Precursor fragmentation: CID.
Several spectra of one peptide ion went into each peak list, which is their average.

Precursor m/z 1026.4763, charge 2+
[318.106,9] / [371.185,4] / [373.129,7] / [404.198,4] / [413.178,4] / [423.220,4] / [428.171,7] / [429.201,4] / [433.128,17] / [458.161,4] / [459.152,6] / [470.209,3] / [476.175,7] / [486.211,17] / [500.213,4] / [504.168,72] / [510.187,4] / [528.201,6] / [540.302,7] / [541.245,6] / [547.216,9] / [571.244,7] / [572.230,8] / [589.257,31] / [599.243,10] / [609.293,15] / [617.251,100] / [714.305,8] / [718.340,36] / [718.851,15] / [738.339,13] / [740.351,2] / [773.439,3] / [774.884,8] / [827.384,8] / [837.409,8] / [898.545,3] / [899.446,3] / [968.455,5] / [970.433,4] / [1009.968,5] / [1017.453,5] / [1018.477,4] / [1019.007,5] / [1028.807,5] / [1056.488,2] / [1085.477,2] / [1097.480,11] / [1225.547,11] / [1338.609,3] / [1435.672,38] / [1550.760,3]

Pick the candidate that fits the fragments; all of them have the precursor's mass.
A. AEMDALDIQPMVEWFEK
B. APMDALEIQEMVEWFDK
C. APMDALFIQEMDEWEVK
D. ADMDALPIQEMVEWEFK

D fits best. How many b and y ions does each candidate match? 5 for A, 1 for B, 1 for C and 17 for D.

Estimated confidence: almost certain
Ion assignments:
m/z 423.220: y3 +EFK
m/z 609.293: y4 +W
m/z 738.339: y5 +E
m/z 837.409: y6 +V
m/z 968.455: y7 +M
m/z 1097.480: y8 +E
m/z 1225.547: y9 +Q
m/z 1338.609: y10 +I
m/z 1435.672: y11 +P
m/z 718.340: y11^2+
m/z 774.884: y12^2+ +L
m/z 318.106: b3 +ADM
m/z 433.128: b4 +D
m/z 504.168: b5 +A
m/z 617.251: b6 +L
m/z 714.305: b7 +P
m/z 827.384: b8 +I
m/z 599.243: b6-H2O
m/z 476.175: a5
m/z 589.257: a6
m/z 1017.453: prec-H2O^2+
m/z 371.185: int IQE
m/z 718.851: y11^2+ isotope